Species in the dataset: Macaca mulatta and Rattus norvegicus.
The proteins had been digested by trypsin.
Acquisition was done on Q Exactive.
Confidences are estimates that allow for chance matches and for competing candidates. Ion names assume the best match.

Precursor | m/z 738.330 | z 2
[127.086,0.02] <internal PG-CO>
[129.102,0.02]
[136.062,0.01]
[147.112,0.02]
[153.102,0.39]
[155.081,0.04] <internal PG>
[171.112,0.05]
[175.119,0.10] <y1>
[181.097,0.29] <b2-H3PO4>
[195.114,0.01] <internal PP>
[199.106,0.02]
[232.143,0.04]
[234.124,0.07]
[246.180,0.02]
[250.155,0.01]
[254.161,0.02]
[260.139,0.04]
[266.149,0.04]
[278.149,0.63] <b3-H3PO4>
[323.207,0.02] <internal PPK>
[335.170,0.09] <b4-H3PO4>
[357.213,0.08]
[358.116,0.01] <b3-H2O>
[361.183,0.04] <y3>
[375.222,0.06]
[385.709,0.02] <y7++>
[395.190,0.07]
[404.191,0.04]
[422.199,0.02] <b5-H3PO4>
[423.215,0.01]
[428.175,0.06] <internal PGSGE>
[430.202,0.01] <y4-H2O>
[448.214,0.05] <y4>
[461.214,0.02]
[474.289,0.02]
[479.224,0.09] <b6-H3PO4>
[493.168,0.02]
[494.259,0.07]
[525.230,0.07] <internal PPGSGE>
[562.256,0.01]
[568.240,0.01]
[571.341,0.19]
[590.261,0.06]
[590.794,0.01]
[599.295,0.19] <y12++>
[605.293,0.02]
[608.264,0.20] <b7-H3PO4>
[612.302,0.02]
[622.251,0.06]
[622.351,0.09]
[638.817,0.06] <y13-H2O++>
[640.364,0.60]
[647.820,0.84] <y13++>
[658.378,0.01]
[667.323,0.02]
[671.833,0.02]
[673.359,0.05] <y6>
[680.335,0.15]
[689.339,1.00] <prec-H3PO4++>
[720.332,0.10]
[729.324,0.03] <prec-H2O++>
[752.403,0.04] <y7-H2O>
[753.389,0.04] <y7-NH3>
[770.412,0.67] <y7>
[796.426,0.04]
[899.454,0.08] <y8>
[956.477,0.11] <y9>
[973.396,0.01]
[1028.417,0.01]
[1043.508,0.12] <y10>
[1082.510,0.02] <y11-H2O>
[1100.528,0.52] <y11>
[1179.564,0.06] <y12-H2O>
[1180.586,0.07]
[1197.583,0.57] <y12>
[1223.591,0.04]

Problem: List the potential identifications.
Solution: T[Phospho]PPGSGEPPKSGER
P(correct): 99%